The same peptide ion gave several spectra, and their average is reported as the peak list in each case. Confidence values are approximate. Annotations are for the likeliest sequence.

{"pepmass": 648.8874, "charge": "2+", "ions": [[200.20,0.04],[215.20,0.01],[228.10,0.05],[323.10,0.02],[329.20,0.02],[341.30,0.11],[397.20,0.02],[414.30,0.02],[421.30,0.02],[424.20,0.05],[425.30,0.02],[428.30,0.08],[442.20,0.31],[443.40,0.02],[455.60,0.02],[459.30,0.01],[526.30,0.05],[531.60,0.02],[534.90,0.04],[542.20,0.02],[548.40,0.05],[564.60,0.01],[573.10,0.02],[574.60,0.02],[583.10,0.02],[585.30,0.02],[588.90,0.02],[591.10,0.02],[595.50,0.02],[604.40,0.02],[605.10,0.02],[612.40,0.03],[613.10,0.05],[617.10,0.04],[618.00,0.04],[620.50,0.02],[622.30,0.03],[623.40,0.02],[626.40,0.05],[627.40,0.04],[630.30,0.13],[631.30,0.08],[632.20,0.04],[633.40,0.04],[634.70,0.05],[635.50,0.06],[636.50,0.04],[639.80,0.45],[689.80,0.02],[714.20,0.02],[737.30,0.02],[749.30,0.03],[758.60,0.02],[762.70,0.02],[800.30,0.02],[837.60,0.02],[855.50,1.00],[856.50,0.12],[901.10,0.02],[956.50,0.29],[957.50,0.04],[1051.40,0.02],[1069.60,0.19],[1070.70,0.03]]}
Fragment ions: y4 = 548.40 | y7 +PPL = 855.50 | y7++ = 428.30 | y8 +T = 956.50 | y9 +L = 1069.60 | b2 +NI = 228.10 | b3 +L = 341.30 | b4 +T = 442.20 | b7 +PPL = 749.30 | b3-H2O = 323.10 | b4-H2O = 424.20 | a2 = 200.20 | precursor-H2O++ = 639.80 | b4 iso1 = 443.40 | y7 iso1 = 856.50 | y8 iso1 = 957.50 | y9 iso1 = 1070.70
Top candidate: NILTPPLPLYR
Estimated probability: 99%
Molecular formula: C62H101N15O15
Source protein: Succinate dehydrogenase assembly factor 3, mitochondrial (SPBP23A10.03c, Q9P7Y2)
Position in protein: 12-22
Stretches of unproven order: N1-I2, P5-L7, P8-R11

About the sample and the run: Sample: Schizosaccharomyces pombe. Fragmentation by CID. MS2 resolution: low (0.5 m/z tolerance).